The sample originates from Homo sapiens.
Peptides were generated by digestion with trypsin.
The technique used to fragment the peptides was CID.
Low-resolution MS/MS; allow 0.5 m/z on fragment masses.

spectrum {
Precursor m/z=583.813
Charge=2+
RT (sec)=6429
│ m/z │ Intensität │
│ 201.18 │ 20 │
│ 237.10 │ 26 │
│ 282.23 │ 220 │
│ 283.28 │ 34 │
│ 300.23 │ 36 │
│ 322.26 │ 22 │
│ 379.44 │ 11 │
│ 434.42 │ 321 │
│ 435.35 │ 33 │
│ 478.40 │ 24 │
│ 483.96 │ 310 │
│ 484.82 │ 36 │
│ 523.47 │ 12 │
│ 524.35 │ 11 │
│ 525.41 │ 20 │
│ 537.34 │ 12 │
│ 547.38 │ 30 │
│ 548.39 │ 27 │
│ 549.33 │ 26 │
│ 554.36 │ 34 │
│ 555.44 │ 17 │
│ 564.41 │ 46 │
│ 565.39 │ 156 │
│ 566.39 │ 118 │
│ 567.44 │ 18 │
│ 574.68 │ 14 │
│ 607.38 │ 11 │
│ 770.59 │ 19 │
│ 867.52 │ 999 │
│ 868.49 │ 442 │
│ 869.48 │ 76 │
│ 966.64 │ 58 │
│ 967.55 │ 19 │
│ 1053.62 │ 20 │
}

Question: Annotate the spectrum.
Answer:
322.26	y2+ +FR
478.40	y4+ +GV
867.52	y7+ +PYE
434.42	y7++
966.64	y8+ +V
483.96	y8++
201.18	b2+ +IS
300.23	b3+ +V
282.23	b3-H2O+
868.49	y7+ iso1
967.55	y8+ iso1

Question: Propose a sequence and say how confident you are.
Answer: ISVPYEGVFR [0.99]

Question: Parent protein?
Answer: Interleukin-34 (IL34, Q6ZMJ4), residues 64 to 73.

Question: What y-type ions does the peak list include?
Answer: y2, y4, y7 and y8.